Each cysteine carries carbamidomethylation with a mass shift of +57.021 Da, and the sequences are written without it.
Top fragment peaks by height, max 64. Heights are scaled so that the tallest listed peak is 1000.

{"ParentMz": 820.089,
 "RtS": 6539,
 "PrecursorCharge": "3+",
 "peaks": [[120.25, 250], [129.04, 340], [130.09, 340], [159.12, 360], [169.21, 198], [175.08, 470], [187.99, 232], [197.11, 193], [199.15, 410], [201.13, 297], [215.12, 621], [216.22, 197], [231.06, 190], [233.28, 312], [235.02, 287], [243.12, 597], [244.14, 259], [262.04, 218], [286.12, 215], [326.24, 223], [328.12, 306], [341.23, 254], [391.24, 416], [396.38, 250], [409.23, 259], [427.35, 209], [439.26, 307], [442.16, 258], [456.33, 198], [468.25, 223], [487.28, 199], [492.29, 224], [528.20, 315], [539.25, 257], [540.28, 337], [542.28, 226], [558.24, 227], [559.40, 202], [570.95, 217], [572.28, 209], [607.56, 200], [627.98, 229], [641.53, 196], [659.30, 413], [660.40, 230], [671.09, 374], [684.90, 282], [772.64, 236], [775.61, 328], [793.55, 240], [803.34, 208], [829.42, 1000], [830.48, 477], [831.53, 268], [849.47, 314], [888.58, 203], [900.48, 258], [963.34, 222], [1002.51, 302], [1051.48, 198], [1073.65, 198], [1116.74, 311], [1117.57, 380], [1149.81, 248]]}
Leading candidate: EIITTMLVNDLVDTAGISYAYR
Conf.: 0.99
Calculated monoisotopic mass: 2457.2461 Da
Share of listed intensity explained: 33%
Bonds covered: 8 of 21
Source protein: NAD-specific glutamate dehydrogenase (gdh, A0R1C2)
Organism: Mycolicibacterium smegmatis
Neutral mass: 2457.245 Da
Residues the ladder does not order: E1-I2, I3-T5, M6-T14, G16-I17, A20-Y21
Fragment assignments:
175.08 → y1
215.12 → a2
243.12 → b2
328.12 → a3
391.24 → y3-H2O
409.23 → y3
439.26 → b4-H2O
540.28 → b5-H2O
558.24 → b5
572.28 → y4
659.30 → y5
660.40 → y5 13C
829.42 → y7
830.48 → y7 13C
900.48 → y8

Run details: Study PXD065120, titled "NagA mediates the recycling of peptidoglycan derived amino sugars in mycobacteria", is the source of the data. The sample under study is from Mycolicibacterium smegmatis. Sample details: material: whole cells; medium: Middlebrook 7H9; time: mid-exponential phase (OD600 0.8); genotype: wild type. The digesting enzyme was trypsin. Recorded on Orbitrap Fusion. Fragment m/z values are accurate only to about 0.5.